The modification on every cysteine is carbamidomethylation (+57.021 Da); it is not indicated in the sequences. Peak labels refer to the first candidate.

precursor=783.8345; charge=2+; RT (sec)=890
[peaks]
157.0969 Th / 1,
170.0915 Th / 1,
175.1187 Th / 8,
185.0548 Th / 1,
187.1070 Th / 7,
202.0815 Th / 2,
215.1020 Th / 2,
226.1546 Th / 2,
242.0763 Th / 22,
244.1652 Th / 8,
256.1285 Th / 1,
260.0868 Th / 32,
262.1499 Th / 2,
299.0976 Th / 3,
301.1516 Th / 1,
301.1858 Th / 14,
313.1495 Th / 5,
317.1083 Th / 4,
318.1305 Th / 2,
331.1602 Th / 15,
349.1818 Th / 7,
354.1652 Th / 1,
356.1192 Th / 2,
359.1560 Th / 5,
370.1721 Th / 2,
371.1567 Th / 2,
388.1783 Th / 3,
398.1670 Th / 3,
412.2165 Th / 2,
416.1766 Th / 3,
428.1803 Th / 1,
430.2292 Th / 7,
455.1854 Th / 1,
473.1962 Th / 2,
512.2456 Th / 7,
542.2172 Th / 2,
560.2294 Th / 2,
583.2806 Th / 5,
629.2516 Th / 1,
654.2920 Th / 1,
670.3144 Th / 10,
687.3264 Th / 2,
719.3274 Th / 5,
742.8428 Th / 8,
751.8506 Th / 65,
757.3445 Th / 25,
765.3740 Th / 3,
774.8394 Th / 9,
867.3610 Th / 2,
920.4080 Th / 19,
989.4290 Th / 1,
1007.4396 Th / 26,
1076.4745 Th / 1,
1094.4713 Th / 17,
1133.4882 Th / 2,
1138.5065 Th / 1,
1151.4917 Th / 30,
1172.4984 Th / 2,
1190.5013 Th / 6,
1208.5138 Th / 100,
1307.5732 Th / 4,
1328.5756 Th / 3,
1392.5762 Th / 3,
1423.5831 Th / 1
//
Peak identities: [(175.1187, "y1"), (262.1499, "y2"), (349.1818, "y3"), (512.2456, "y4"), (583.2806, "y5"), (670.3144, "y6"), (757.3445, "y7"), (920.4080, "y8"), (1007.4396, "y9"), (1094.4713, "y10"), (1151.4917, "y11"), (1208.5138, "y12"), (1307.5732, "y13"), (654.2920, "y13^2+"), (260.0868, "b3"), (359.1560, "b4"), (416.1766, "b5"), (473.1962, "b6"), (560.2294, "b7"), (989.4290, "y9-H2O"), (1133.4882, "y11-H2O"), (1190.5013, "y12-H2O"), (242.0763, "b3-H2O"), (398.1670, "b5-H2O"), (455.1854, "b6-H2O"), (542.2172, "b7-H2O"), (629.2516, "b8-H2O"), (331.1602, "a4"), (388.1783, "a5"), (157.0969, "internal VG"), (187.1070, "internal DV-CO"), (202.0815, "internal GGS"), (215.1020, "internal DV"), (301.1516, "internal VGGS")]
Best match: GSDVGGSSYSSAYSSR
Estimated confidence: firm
Could also be: nothing close
Modifications: none
Theoretical neutral mass: 1565.6594 Da
Explained intensity: 70%
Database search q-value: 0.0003
Order not fixed by the main ion series: G1-D3

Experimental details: Source species: Nicotiana benthamiana. Sample details: material: leaf; treatment: vehicle (DMSO). The digestion used trypsin. Setup: Q Exactive, HCD.